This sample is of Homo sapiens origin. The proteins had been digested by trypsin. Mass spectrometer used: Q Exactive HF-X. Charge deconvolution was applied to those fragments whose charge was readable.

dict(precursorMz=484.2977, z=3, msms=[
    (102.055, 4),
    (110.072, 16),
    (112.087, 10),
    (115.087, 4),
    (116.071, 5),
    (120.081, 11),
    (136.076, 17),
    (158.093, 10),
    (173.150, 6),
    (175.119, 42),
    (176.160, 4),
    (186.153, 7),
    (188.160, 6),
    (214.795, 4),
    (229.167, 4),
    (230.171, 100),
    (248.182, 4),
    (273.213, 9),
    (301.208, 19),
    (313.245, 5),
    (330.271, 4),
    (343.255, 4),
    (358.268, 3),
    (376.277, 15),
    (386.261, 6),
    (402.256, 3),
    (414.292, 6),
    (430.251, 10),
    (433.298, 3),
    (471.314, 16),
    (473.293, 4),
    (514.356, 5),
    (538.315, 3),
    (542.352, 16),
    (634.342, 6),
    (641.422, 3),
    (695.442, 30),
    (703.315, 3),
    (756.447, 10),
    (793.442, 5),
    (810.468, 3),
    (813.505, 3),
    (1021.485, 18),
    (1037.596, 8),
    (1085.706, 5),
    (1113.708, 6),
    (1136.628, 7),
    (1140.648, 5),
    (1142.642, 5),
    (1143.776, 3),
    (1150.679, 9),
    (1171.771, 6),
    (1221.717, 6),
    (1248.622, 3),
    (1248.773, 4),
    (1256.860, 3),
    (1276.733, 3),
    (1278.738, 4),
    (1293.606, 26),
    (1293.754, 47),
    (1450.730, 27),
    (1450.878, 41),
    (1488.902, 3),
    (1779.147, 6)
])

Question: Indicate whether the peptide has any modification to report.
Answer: Yes. Modification list: a TMT 6/10/11-plex tag on the N-terminus and a TMT 6/10/11-plex tag on K7.

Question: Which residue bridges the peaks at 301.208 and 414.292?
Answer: It works out to 113.084, which fits leucine or isoleucine (L/I) (residue mass 113.084).

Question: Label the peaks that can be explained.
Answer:
175.12	y1 +R
695.44	y3 +K[+229.1629]Y
810.47	y4 +D
1037.60	y7 +GAV
1150.68	y8 +L
301.21	b1 +[+229.1629]-A
414.29	b2 +L
471.31	b3 +G
542.35	b4 +A
641.42	b5 +V
756.45	b6 +D
1113.71	b7 +K[+229.1629]
158.09	y1-NH3
793.44	y4-NH3
273.21	a1
514.36	a4
1085.71	a7
1450.88	parent
112.09	immonium R-NH3
136.08	immonium Y
230.17	cleaved tag

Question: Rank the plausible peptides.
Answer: [+229.1629]-ALGAVDK[+229.1629]YR (99%)